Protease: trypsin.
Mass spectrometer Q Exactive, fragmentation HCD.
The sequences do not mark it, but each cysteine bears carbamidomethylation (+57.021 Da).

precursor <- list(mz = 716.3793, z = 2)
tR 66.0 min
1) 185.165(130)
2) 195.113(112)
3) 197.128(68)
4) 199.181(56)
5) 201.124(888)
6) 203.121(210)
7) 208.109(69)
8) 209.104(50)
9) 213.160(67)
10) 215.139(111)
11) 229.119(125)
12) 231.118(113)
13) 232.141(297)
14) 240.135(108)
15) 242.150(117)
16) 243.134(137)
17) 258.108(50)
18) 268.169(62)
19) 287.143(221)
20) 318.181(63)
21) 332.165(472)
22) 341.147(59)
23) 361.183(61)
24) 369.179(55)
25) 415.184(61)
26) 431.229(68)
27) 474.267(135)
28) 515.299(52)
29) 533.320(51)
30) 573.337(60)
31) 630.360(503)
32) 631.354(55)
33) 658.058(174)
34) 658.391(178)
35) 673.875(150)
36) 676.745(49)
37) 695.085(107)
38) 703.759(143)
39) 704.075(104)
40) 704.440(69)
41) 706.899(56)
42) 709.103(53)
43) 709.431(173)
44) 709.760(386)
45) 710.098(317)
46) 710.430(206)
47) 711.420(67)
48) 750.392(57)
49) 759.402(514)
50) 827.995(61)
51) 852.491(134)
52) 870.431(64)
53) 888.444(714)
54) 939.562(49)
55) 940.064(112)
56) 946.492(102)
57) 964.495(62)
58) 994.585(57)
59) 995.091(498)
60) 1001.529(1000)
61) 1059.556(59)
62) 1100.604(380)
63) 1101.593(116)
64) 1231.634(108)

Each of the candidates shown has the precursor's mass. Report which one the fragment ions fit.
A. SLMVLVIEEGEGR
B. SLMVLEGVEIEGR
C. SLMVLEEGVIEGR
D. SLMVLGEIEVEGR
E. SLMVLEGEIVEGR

SLMVLEEGVIEGR, candidate C.

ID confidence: confident, 99%
Interpreted peaks: 232.141 y2, 361.183 y3, 474.267 y4, 573.337 y5, 630.360 y6, 759.402 y7, 888.444 y8, 1001.529 y9, 1100.604 y10, 1231.634 y11, 201.124 b2, 332.165 b3, 431.229 b4, 870.431 y8-H2O, 185.165 internal VL-CO, 203.121 internal MV-CO, 213.160 internal VL, 215.139 internal LE-CO, 231.118 internal MV, 243.134 internal LE, 415.184 internal EEGV